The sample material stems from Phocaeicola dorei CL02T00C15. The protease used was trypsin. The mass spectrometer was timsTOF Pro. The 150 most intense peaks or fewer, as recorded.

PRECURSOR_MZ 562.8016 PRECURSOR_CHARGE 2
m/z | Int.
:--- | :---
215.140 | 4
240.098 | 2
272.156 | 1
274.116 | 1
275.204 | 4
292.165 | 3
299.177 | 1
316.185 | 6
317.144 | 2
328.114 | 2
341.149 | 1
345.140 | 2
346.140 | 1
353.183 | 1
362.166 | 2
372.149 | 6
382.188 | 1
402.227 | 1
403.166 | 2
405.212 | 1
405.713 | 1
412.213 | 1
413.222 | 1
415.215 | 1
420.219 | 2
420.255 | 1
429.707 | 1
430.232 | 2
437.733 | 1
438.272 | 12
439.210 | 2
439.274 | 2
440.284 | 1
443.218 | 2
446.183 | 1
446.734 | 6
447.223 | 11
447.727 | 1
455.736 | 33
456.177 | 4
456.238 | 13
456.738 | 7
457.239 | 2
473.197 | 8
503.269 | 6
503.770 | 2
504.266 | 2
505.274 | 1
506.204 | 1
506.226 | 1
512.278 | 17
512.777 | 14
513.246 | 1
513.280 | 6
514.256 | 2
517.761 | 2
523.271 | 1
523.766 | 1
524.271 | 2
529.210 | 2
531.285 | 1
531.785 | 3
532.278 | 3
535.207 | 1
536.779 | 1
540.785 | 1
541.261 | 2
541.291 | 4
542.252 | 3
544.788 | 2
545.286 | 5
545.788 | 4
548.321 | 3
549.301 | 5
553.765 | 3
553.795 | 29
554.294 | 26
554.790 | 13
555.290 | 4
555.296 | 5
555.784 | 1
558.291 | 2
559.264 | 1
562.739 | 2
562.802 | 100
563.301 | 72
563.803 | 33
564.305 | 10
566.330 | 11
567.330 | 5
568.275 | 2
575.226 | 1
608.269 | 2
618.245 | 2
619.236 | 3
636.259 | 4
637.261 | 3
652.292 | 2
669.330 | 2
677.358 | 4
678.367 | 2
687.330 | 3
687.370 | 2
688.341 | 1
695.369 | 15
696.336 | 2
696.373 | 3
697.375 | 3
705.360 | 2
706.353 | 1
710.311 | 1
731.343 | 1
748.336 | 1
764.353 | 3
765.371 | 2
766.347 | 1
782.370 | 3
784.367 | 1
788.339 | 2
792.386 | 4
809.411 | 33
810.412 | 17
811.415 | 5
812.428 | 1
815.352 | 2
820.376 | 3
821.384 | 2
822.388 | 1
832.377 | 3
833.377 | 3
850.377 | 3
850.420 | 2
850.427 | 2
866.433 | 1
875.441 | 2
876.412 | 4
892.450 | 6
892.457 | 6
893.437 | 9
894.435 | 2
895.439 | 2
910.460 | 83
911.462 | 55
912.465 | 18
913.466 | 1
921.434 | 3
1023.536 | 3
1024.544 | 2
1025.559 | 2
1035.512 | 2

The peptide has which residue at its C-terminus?
Lysine, K.

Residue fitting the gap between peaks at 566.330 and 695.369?
The match is glutamate (E): gap 129.039, residue mass 129.043.

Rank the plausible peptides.
TLTNEQYKK, firm, 99%

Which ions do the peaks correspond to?
562.80 p^2
910.46 y7
563.30 p^2 isotope
911.46 y7 isotope
563.80 p^2 2nd isotope
809.41 y6
455.74 y7^2
553.80 p-H2O^2
554.29 p-H2O^2 isotope
912.47 y7 2nd isotope
810.41 y6 isotope
512.28 y8^2
695.37 y5
512.78 y8^2 isotope
456.24 y7^2 isotope
438.27 y3
447.22 y7-NH3^2
566.33 y4
564.31 p^2 3rd isotope
893.44 y7-NH3
473.20 int. TNEQ
456.74 y7^2 2nd isotope
316.19 b3
513.28 y8^2 2nd isotope
892.45 y7-H2O
446.73 y7-H2O^2
372.15 int. NEQ
503.27 y8-H2O^2
811.42 y6 2nd isotope
549.30 y4-NH3
567.33 y4 isotope
215.14 b2
792.39 y6-NH3
677.36 y5-H2O
275.20 y2
292.17 int. YK
696.37 y5 isotope
833.38 b7-NH3
832.38 b7-H2O
548.32 y4-H2O
542.25 b5-NH3
687.33 b6
850.38 b7
1023.54 y8
503.77 y8-H2O^2 isotope
345.14 int. TNE
894.44 y7-NH3 isotope
678.37 y5-H2O isotope
457.24 y7^2 3rd isotope
541.26 b5-H2O
1024.54 y8 isotope
895.44 y7-NH3 2nd isotope
439.27 y3 isotope
430.23 b4
669.33 b6-H2O
405.21 y6^2
412.21 b4-H2O
559.26 b5
913.47 y7 3rd isotope
405.71 y6^2 isotope
346.14 int. TNE isotope
447.73 y7-NH3^2 isotope

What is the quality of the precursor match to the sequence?
Expected m/z 562.8009; deviation +1.2 ppm.

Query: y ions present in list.
y2, y3, y4, y5, y6, y7 and y8.

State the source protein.
Uncharacterized protein (FSA04_00345, A0A5C6LIX2), residues 92 to 100; the same sequence is also encoded elsewhere (other genes: 1).